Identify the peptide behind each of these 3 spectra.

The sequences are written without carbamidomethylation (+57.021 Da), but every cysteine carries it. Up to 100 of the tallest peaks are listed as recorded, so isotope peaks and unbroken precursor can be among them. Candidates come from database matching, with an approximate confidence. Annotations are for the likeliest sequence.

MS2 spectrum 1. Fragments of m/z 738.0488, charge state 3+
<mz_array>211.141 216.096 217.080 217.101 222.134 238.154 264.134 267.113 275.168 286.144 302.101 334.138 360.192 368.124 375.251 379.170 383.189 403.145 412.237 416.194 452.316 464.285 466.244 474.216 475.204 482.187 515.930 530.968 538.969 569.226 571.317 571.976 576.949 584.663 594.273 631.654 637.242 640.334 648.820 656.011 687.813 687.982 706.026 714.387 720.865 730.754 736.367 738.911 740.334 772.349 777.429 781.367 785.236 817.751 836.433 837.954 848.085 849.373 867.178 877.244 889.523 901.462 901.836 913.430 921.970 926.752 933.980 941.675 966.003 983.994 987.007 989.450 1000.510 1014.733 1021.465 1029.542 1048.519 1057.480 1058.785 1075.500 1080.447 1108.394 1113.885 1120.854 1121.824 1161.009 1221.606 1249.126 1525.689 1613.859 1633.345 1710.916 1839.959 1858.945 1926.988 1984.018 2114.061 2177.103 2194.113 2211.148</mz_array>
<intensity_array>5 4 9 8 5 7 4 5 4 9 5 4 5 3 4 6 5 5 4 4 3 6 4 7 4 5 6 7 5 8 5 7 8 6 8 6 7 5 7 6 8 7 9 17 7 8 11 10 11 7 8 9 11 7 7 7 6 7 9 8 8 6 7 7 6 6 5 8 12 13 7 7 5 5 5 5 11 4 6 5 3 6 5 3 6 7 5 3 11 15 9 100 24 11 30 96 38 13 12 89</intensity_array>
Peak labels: y11²⁺ at 714.387 | y13 at 1613.859 | y14 at 1710.916 | y15 at 1839.959 | y16 at 1926.988 | y17 at 1984.018 | b3 at 286.144 | y17-NH3²⁺ at 983.994 | y18-NH3²⁺ at 1048.519 | int. EGSE at 403.145
Plausible peptides:
* VEGSEPSVTYYRLEEVAKR | fairly confident
Modifications: none | Formula: C97H154N26O33 | Calculated mass: 2211.1172 Da | Mass error: +3.3 ppm | Source protein: Cytochrome b5 type B (Cyb5b, Q9CQX2)

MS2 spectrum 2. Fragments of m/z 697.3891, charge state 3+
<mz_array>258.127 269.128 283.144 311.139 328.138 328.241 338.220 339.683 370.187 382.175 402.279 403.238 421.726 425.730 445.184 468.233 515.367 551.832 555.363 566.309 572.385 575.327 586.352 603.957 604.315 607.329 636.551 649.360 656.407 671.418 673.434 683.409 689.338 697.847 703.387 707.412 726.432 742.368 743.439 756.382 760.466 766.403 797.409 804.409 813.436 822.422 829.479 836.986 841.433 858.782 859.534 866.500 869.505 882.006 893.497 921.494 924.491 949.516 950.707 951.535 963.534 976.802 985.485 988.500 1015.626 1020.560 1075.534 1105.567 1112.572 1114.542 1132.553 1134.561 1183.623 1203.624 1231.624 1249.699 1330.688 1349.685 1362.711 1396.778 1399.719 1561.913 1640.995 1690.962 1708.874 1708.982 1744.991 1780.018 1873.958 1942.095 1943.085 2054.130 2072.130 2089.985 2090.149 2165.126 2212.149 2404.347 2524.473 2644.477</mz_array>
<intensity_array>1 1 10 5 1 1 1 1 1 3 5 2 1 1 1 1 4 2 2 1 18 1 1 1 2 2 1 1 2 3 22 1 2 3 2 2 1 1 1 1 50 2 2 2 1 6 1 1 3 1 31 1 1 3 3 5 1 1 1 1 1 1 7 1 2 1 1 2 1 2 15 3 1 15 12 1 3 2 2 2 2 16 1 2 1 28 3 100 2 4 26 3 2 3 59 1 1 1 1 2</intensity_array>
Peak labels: y3 at 402.279 | y4 at 515.367 | y5 at 572.385 | y6 at 673.434 | y7 at 760.466 | y8 at 859.534 | y10 at 1015.626 | y11²⁺ at 551.832 | y15 at 1561.913 | y16 at 1708.982 | y17 at 1780.018 | y18 at 1943.085 | b2 at 311.139 | b3 at 382.175 | b6 at 742.368 | b7 at 841.433 | b8 at 988.500 | b9 at 1075.534 | b10 at 1132.553 | b11 at 1231.624 | b12 at 1330.688 | y5-NH3 at 555.363 | y6-NH3 at 656.407 | y7-NH3 at 743.439 | y16-H2O at 1690.962 | y17-NH3²⁺ at 882.006 | y18-NH3²⁺ at 963.534 | b10-H2O at 1114.542 | b13-H2O at 1399.719 | b18-H2O²⁺ at 949.516 | a2 at 283.144 | a7 at 813.436 | a11 at 1203.624 | precursor at 2090.149
Plausible peptides:
* FYAFGRVFSGVVSTGLKVR | confident
Modifications: none | Formula: C99H152N26O24 | Calculated mass: 2089.1473 Da | Mass error: -0.9 ppm | Source protein: Elongation factor 2 (Eef2, P58252)

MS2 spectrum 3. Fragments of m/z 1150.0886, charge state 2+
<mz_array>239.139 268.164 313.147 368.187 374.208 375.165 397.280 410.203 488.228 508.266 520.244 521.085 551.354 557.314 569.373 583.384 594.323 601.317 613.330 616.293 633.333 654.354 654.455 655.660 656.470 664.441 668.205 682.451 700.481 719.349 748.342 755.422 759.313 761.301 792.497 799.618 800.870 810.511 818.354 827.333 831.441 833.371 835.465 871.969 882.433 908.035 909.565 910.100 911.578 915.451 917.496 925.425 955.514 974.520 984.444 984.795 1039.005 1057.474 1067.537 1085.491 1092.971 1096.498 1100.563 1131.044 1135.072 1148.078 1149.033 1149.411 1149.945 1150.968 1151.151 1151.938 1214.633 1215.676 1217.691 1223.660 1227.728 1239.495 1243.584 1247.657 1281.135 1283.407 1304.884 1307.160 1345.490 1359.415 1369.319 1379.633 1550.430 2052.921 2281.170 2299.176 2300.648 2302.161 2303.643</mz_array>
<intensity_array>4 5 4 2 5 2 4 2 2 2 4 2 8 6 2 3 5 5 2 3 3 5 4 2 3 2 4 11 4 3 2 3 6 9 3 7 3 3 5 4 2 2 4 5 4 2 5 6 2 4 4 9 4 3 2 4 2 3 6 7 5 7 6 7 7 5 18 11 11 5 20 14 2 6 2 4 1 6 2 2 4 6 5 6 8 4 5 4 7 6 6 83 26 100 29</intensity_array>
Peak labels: y4 at 488.228 | y5 at 616.293 | y10 at 1085.491 | y12 at 1243.584 | b6 at 569.373 | b7 at 682.451 | b8 at 810.511 | b9 at 909.565 | y15-NH3²⁺ at 800.870 | b3-H2O at 268.164 | b6-H2O at 551.354 | b7-H2O at 664.441 | b8-H2O at 792.497 | a7 at 654.455 | precursor at 2299.176
Plausible peptides:
* LATVALLQVM(ox)GTPGVSEQDPEK | fairly confident
Modifications: oxidation on M10 | Formula: C99H167N25O35S | Calculated mass: 2298.1777 Da | Mass error: -6.6 ppm | Source protein: Required for excision 1-B domain-containing protein (Rex1bd, Q9CYZ6)

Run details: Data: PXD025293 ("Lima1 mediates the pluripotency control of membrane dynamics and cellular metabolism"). Species sampled: Mus musculus. Peptides were produced with trypsin as the protease. Spectra from timsTOF Pro. These are deconvoluted peaks, so an ion of higher charge, the precursor included, can appear at its 1+ m/z.